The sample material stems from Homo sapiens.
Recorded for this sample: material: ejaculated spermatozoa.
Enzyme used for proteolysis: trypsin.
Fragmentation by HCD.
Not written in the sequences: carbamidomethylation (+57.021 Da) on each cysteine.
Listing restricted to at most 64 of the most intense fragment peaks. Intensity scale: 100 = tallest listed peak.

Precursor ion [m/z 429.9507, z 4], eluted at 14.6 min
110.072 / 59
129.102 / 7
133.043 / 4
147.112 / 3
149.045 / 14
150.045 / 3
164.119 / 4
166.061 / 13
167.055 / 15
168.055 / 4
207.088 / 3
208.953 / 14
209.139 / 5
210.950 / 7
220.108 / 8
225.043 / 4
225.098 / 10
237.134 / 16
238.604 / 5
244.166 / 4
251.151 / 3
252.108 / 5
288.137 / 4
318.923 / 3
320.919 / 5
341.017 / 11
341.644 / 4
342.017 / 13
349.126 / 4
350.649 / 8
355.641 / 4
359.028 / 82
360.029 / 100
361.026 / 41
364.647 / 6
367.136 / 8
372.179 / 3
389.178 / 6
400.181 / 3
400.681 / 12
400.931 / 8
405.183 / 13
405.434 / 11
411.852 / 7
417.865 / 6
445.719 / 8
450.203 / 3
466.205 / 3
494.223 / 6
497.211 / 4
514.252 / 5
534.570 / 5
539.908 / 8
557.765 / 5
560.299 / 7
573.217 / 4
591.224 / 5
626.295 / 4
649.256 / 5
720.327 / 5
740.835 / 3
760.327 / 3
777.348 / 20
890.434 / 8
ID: VHNDHSHLGCCRPK (prob. 99%)
Molecular formula: C69H109N27O21S2
Theoretical neutral mass: 1715.7733 Da
Matched intensity: 34%
Observed mass: 1715.774 Da
Peak identities:
- immonium H, 110.072
- y6, 777.348
- b2, 237.134
- y13(4+), 405.183
- y13(4+)+i, 405.434
- y13(3+), 539.908
- y7, 890.434
- internal HND, 367.136
- y7(2+), 445.719
- y1-18, 129.102
- y4, 560.299
- y6(2+), 389.178
- y10(3+), 417.865
- y12(3+), 494.223
- y8(2+), 514.252
- y5, 720.327
- y9(2+), 557.765
- a2, 209.139
- immonium C(cam), 133.043
- y2, 244.166
- y10(2+), 626.295
- y9(3+), 372.179
- y6-17, 760.327
- b4, 466.205
- y1, 147.112
- y12(2+), 740.835